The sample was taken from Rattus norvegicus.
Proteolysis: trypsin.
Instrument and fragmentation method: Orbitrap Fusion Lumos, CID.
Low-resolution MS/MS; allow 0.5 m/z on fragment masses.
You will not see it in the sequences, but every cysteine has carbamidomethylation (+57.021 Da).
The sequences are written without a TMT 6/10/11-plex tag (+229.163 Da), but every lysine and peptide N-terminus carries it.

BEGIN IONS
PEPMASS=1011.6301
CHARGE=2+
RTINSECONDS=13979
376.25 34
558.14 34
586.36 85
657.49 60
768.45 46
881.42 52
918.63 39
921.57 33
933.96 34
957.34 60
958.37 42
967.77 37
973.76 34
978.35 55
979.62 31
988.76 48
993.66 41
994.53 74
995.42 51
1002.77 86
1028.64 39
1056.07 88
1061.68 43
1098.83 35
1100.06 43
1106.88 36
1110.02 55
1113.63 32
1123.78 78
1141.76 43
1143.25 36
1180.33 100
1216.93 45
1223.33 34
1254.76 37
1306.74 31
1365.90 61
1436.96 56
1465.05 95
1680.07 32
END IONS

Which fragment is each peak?
376.25 (y1 +K), 586.36 (y3 +PL), 657.49 (y4 +A), 1028.64 (y7 +ELE), 1141.76 (y8 +L), 1254.76 (y9 +L), 1465.05 (y11 +PI), 1680.07 (y13 +SQ), 558.14 (b3 +LSQ), 768.45 (b5 +PI), 881.42 (b6 +L), 994.53 (b7 +L), 1123.78 (b8 +E), 1365.90 (b10 +LE), 1436.96 (b11 +A), 1002.77 (p-18^2), 995.42 (b7 isotope)

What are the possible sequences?
LSQPILLELEAPLK
Assignment confidence: 99%

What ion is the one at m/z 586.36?
The m/z 586.36 peak is y3, meaning the last 3 residues (PLK), charge 1+.

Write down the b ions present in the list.
b3, b5, b6, b7, b8, b10 and b11.

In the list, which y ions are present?
y1, y3, y4, y7, y8, y9, y11 and y13.

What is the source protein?
Serine/threonine-protein phosphatase PP1-alpha catalytic subunit (Ppp1ca, P62138), residues 47 to 60; it is shared, with other genes numbering 5.